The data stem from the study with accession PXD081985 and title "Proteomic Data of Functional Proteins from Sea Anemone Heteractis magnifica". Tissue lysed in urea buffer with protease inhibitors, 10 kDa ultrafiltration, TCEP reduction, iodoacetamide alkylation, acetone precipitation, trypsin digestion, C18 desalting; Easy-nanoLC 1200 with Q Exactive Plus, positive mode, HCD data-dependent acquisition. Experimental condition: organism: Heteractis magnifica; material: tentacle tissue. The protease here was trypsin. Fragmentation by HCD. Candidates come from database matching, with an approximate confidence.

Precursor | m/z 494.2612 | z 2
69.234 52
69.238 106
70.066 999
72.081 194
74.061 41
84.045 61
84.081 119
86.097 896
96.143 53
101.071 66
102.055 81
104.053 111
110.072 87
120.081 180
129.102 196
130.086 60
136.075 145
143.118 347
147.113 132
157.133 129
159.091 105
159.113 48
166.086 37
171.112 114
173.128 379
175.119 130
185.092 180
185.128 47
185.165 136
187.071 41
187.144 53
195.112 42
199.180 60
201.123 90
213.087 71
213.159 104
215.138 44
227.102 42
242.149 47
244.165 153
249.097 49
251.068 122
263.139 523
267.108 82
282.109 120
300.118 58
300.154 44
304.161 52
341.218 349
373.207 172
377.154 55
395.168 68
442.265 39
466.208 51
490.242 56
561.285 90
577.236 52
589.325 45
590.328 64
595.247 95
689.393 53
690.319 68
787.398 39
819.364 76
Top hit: DPSVFTPPK, 99%
Mods: none; Calculated mass: 986.5073 Da; Mass error: +0.6 ppm; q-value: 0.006
Assigned peaks: 147.113 is y(1) +K, 244.165 is y(2) +P, 341.218 is y(3) +P, 442.265 is y(4) +T, 213.087 is b(2) +DP, 300.118 is b(3) +S, 129.102 is y(1)-H2O, 130.086 is y(1)-NH3, 282.109 is b(3)-H2O, 185.092 is a(2), 70.066 is immonium P, 72.081 is immonium V, 74.061 is immonium T, 84.081 is immonium K-NH3, 120.081 is immonium F